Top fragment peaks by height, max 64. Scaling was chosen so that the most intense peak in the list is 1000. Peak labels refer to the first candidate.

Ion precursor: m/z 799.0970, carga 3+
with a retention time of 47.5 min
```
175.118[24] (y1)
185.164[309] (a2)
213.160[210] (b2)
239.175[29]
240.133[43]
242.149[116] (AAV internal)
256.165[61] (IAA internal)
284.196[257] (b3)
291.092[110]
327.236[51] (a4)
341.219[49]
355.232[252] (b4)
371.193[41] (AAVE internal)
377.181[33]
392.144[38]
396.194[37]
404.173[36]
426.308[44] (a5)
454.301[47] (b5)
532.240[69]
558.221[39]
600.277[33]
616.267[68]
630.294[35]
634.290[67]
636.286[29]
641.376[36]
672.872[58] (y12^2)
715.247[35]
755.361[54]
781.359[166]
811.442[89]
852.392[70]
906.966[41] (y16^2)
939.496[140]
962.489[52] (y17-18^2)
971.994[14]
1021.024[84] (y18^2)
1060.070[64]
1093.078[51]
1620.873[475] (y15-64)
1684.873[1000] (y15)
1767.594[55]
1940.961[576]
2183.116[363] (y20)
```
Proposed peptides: {"VIAAVEQPQDVM[Oxidation]VVSSRPIGQR": "90%"}
Mods: oxidation on M12; Error: +0.1 ppm; Explained intensity: 63%; Bonds covered: 8 of 21; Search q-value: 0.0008; From protein: Small ribosomal subunit protein uS2 (GSPATT00020499001, A0DUX0); Location: 57-78; Observed mass: 2394.269 Da

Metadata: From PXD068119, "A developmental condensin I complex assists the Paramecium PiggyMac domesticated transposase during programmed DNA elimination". Organism(s): Paramecium tetraurelia. Proteins were proteolysed with trypsin. The spectra were recorded on timsTOF Pro 2.